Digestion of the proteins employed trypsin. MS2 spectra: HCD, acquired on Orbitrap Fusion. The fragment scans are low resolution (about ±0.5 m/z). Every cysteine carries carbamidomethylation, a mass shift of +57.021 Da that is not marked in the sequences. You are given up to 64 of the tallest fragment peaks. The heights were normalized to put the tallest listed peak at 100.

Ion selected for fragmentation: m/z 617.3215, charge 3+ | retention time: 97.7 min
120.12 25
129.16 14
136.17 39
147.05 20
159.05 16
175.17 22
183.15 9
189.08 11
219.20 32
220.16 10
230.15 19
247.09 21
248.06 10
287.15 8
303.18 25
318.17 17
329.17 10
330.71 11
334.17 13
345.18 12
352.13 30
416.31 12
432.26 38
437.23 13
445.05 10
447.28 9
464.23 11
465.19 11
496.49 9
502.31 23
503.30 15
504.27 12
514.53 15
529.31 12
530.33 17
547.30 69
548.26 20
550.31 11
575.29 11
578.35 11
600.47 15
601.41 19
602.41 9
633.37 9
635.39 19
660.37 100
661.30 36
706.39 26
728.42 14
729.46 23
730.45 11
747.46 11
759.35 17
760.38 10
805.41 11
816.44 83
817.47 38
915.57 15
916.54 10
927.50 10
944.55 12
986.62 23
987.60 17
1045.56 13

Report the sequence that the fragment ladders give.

Neutral mass 1848.943 Da (precursor m/z 617.3215, 3+).

y ions: C-terminus first, starting mass water plus a proton (19.018):
y1 175.17: +156.15 = R
y2 303.18: +128.01 = K/Q
y3 432.26: +129.08 = E
y4 547.30: +115.04 = D
y5 660.37: +113.07 = L/I
y6 759.35: +98.98 = V
y7 816.44: +57.09 = G
y8 944.55: +128.11 = K/Q
y9 1045.56: +101.01 = T
Taking the last y ion from MH+ leaves 804.39 = a gap, left open

Beginning at a proton (1.007), read the b ions from the N-terminus:
b2 189.08: +188.07 = possibly G + M, or S + T (order not shown)
b3 352.13: +163.05 = Y
b5 578.35: +226.22 = possibly E + P, or L/I + L/I (order not shown)
b6 635.39: +57.04 = G
b7 706.39: +71.00 = A
b8 805.41: +99.02 = V

Reading, N- to C-terminus: <gap 188.07>Y<gap 226.22>GAVT(K/Q)GVLDE(K/Q)R (unresolved stretches are given as masses). L = Leu or Ile.

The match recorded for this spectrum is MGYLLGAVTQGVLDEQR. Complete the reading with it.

Gap 188.07 -> MG (188.062)
Gap 226.22 -> LL (226.168)
The whole peptide comes to 1848.940 Da, against 1848.943 measured.

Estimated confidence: 99%
Identified fragments: 660.37 -> y5 | 816.44 -> y7 | 547.30 -> y4 | 136.17 -> imm. Y | 432.26 -> y3 | 817.47 -> y7+i | 661.30 -> y5+i | 352.13 -> b3 | 706.39 -> b7 | 303.18 -> y2 | 175.17 -> y1 | 548.26 -> y4+i | 635.39 -> b6 | 759.35 -> y6 | 437.23 -> a4 | 334.17 -> b3-18 | 1045.56 -> y9 | 944.55 -> y8 | 529.31 -> y4-18 | 805.41 -> b8 | 578.35 -> b5 | 189.08 -> b2 | 330.71 -> y5^2 | 550.31 -> a5 | 760.38 -> y6+i | 927.50 -> y8-17 | 447.28 -> b4-18